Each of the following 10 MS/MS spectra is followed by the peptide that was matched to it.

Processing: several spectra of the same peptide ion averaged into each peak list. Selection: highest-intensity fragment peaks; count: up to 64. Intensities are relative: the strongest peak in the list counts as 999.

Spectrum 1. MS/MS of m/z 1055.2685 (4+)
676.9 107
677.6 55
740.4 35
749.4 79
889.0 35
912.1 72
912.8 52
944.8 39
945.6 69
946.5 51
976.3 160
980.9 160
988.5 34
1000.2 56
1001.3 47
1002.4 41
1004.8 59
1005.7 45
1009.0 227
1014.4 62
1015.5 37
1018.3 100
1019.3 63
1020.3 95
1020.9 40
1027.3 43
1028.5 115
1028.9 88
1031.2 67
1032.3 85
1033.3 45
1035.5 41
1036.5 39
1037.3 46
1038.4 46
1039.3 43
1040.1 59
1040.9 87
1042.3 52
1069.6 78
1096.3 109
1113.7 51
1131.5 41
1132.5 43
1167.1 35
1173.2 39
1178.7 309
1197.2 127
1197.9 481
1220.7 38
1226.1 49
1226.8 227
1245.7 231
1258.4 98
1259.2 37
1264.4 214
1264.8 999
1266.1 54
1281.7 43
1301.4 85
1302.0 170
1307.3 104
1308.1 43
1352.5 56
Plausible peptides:
* VSIQGGSGPMVDEEEVRDAAVGPDLGAGGDAPAPAPVPAPAHTR (90%)
Identified fragments:
1178.7,y36 3+
1009.0,y22-H2O 2+
1264.4,y40 3+
1096.3,y24 2+
676.9,y14 2+
1307.3,y41 3+
1018.3,y22 2+
749.4,y7
945.6,y9
946.5,y9 iso1
1113.7,y11
1281.7,y13
1167.1,y26 2+

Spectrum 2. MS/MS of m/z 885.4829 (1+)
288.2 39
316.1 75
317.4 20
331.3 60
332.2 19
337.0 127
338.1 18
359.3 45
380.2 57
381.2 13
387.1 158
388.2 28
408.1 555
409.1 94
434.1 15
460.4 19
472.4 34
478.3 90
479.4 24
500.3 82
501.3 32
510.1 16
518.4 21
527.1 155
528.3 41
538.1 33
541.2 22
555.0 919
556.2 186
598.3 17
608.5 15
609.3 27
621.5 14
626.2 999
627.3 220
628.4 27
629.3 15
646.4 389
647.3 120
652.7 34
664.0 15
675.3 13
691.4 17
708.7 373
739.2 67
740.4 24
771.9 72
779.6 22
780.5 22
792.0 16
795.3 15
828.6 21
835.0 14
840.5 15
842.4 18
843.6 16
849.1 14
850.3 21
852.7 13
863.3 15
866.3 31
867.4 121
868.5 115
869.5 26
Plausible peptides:
* Q[Gln->pyro-Glu]QPAFALK (99%)
Identified fragments:
626.2,b6
555.0,b5
408.1,b4
646.4,y6
627.3,b6 iso1
527.1,a5
337.0,b3
867.4,precursor-H2O
647.3,y6 iso1
409.1,b4 iso1
478.3,y4
479.4,y4 iso1

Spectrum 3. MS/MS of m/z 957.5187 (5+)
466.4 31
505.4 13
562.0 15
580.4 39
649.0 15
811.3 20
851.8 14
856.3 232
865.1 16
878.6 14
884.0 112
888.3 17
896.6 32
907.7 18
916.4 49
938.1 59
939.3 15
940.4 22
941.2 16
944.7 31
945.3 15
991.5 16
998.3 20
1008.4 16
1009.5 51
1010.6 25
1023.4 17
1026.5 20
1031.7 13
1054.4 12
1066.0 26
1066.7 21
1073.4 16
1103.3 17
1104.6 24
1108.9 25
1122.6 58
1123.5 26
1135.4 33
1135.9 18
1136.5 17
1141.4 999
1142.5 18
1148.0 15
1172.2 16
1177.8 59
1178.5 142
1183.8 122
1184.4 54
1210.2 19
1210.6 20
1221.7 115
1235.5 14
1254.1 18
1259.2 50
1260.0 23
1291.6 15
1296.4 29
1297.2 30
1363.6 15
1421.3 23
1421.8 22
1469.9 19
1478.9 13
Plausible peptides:
* VPLGESVTLLLIQPQCASDLDRVEVLVFQHDFLTWIKNPPPR (90%)
Identified fragments:
1141.4,y29 3+
1183.8,y30 3+
1221.7,y10
1122.6,b11
1009.5,b10
1259.2,y32 3+
580.4,y5
896.6,b9
466.4,y4
1296.4,y21 2+
1123.5,b11 iso1
1010.6,b10 iso1
998.3,y16 2+

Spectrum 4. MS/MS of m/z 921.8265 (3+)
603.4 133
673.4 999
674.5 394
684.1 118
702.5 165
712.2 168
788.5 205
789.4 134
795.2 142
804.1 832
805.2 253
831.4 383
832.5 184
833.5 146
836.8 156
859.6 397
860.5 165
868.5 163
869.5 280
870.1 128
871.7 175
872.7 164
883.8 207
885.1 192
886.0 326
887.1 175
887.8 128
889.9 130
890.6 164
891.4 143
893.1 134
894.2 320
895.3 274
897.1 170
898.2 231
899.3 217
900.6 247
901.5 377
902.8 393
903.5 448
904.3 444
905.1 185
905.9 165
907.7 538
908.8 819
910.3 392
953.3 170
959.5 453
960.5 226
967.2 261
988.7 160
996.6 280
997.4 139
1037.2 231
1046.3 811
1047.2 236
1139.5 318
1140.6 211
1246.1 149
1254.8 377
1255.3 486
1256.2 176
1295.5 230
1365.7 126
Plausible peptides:
* VRPHIVEKPTPSGPSGGAHADGSQIIR (99%)
Identified fragments:
673.4,y6
804.1,y17 2+
1046.3,b21 2+
959.5,b8
859.6,y8
674.5,y6 iso1
902.8,y19 2+
831.4,b7
1254.8,b11 or y25 2+
996.6,y9
967.2,y20 2+
1037.2,b21-H2O 2+
1295.5,b26 2+
960.5,b8 iso1
788.5,y7
832.5,b7 iso1
953.3,b19 2+
712.2,y15 2+
702.5,b6
860.5,y8 iso1
988.7,b20 2+
997.4,y9 iso1
789.4,y7 iso1
603.4,b5
1365.7,y14

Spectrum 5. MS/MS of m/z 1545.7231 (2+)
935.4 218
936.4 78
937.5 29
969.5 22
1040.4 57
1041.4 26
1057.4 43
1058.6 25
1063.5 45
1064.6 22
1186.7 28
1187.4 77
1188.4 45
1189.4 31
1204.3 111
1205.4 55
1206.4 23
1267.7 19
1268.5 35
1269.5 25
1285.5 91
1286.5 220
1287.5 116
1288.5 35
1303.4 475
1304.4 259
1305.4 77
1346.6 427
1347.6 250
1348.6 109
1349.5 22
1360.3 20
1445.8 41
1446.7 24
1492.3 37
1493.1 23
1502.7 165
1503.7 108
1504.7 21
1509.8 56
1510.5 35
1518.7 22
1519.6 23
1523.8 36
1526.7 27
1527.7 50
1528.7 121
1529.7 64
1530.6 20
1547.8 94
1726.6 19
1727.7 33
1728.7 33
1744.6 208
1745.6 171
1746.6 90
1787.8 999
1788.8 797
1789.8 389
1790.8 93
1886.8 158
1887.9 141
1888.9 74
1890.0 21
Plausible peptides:
* NWAWAEDLAFVPMNVPWQPEFQMQR (90%)
Identified fragments:
1787.8,y14
1788.8,y14 iso1
1303.4,b11
1346.6,y10
1304.4,b11 iso1
1347.6,y10 iso1
1286.5,b11-NH3
935.4,y7
1744.6,b15
1745.6,b15 iso1
1886.8,y15
1887.9,y15 iso1
1287.5,b11-NH3 iso1
1204.3,b10
1285.5,b11-H2O
936.4,y7 iso1
1187.4,b10-NH3
1040.4,b9-NH3
1205.4,b10 iso1
1063.5,y8
1188.4,b10-NH3 iso1
1057.4,b9
1445.8,y11
1728.7,b15-NH3 iso1
1727.7,b15-NH3
1041.4,b9-NH3 iso1
1058.6,b9 iso1
1446.7,y11 iso1
1064.6,y8 iso1
969.5,b8-NH3
1726.6,b15-H2O

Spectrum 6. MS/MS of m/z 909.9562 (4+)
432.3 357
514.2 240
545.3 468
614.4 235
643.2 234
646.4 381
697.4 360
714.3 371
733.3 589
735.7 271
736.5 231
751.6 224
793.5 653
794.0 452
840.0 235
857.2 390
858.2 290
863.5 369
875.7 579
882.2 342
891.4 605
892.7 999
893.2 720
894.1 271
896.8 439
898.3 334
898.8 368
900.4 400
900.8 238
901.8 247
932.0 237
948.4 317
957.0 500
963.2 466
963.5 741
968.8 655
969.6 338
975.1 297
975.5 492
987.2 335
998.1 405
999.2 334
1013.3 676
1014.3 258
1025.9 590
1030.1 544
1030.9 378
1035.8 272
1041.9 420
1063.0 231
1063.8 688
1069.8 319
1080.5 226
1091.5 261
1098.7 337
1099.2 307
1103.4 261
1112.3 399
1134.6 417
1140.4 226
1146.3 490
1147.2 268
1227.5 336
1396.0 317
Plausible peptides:
* SLEALEAWIVEAEGILQAQDPTHSSDLSTIQER (99%)
Identified fragments:
892.7,y16 2+
1013.3,y18 2+ or b9
733.3,y6
875.7,y24 3+
957.0,y17 2+
1146.3,y31 3+
545.3,y4
1041.9,y28 3+
900.4,b8
646.4,y5
714.3,b7
432.3,y3
1098.7,y20 2+
1069.8,y19 2+
1396.0,b26 2+
975.1,y26 3+
735.7,y13 2+
1103.4,y30 3+
514.2,b5
643.2,b6

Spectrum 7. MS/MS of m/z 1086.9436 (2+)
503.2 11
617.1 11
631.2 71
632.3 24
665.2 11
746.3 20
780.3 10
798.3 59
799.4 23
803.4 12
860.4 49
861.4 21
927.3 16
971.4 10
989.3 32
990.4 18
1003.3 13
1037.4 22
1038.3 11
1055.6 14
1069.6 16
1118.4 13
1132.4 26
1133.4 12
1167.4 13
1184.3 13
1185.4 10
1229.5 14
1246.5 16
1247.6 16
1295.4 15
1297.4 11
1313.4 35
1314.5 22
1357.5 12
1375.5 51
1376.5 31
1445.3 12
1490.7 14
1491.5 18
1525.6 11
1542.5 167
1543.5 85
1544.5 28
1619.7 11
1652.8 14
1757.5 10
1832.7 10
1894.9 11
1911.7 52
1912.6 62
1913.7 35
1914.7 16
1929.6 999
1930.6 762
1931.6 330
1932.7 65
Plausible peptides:
* Q[Gln->pyro-Glu]KANEEDEQEEGGDGASGDPK (99%)
Identified fragments:
1929.6,b19
1930.6,b19 iso1
1542.5,b14
1543.5,b14 iso1
631.2,y7
798.3,b7
1911.7,b19-H2O
1375.5,y14
860.4,y10
1313.4,b11
989.3,y11
1376.5,y14 iso1
632.3,y7 iso1
799.4,b7 iso1
1037.4,b9-H2O
1314.5,b11 iso1
861.4,y10 iso1
746.3,y8
990.4,y11 iso1
503.2,y5

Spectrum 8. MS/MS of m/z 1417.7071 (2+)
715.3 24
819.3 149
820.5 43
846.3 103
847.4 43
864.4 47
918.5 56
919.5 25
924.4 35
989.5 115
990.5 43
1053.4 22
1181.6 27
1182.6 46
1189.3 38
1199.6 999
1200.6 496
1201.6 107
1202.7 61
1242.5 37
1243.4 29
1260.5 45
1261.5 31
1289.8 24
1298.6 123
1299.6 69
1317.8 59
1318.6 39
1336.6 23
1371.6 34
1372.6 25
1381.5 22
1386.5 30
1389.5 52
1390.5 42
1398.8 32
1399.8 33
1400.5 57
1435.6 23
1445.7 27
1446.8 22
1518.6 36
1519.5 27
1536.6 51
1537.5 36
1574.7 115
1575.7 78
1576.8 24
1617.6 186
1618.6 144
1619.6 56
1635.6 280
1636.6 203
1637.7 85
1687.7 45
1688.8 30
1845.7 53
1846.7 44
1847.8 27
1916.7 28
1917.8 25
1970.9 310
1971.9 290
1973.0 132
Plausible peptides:
* TVGAEFQMPWLEFVPIAVSNNIDEK (90%)
Identified fragments:
1199.6,y11
1200.6,y11 iso1
1970.9,y17
1971.9,y17 iso1
1635.6,b14
1636.6,b14 iso1
1617.6,b14-H2O
819.3,y7
1618.6,b14-H2O iso1
1298.6,y12
989.5,y9
1574.7,y14
846.3,b8-H2O
1575.7,y14 iso1
1299.6,y12 iso1
1317.8,y23 2+
918.5,y8
1845.7,b16
1389.5,b12
1536.6,b13
864.4,b8
1182.6,y11-NH3
1260.5,b11
1687.7,y15
1846.7,b16 iso1
990.5,y9 iso1
1390.5,b12 iso1
1242.5,b11-H2O
1537.5,b13 iso1
1518.6,b13-H2O
1371.6,b12-H2O
1261.5,b11 iso1
1688.8,y15 iso1
1916.7,b17
1445.7,y13
1181.6,y11-H2O
1917.8,b17 iso1
919.5,y8 iso1
1446.8,y13 iso1

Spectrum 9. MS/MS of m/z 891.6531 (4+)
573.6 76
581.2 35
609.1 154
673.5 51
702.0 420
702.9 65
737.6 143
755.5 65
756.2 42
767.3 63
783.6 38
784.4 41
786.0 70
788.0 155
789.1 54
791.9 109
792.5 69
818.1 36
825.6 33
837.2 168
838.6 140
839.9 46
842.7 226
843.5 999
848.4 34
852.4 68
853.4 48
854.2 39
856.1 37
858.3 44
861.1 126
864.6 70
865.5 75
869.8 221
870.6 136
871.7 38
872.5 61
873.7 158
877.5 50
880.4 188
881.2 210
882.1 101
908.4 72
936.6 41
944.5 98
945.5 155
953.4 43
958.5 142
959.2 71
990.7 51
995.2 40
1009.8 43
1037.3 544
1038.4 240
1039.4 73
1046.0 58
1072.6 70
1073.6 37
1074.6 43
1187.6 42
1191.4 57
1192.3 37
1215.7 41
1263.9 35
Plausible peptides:
* Q[Gln->pyro-Glu]TPDRPTEEPGPQEEEGETAGEAPQVHHAATER (99%)
Identified fragments:
843.5,y24 3+ or y16-H2O 2+
1037.3,b9 or b19-H2O 2+
702.0,y13 2+
881.2,y17 2+
945.5,y18 2+
788.0,y15 2+
609.1,y11 2+
737.6,y14 2+
791.9,y22 3+
908.4,b8
852.4,y16 2+
1046.0,b19 2+
1191.4,b11
1074.6,y20 2+
1215.7,y23 2+
1192.3,b11 iso1
581.2,b5

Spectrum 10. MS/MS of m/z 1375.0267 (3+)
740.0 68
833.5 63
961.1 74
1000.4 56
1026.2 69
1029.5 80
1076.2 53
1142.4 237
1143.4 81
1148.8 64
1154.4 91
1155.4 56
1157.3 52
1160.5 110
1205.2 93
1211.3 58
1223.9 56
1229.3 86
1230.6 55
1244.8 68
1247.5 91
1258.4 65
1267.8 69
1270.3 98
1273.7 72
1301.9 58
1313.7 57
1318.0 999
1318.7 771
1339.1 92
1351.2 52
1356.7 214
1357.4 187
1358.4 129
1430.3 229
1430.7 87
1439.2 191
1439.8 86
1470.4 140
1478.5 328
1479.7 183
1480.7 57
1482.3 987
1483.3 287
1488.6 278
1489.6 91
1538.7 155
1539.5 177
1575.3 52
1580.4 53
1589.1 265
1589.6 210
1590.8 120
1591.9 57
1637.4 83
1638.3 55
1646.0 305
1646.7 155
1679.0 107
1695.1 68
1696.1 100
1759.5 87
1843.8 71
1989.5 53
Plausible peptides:
* TLYDIQVLTLSQLPEIEDMEISLPNIHYFNIDMSK (99%)
Identified fragments:
1318.0,y22 2+
1482.3,y25 2+
1478.5,y12
1646.0,y28 2+
1488.6,b13
1589.1,y27 2+
1142.4,b10-H2O
1479.7,y12 iso1
1538.7,y26 2+
1160.5,b10
1205.2,y20 2+
1489.6,b13 iso1
1154.4,y9
1247.5,b11
1759.5,y30 2+
1143.4,b10-H2O iso1
1029.5,b9-H2O
961.1,y16 2+
1695.1,y29 2+
740.0,y12 2+
833.5,b7
1000.4,y8-NH3
1155.4,y9 iso1
1230.6,b11-NH3

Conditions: The sample was sourced from Rattus norvegicus. MS/MS fragmentation: CID. Low-resolution MS/MS; allow 0.5 m/z on fragment masses.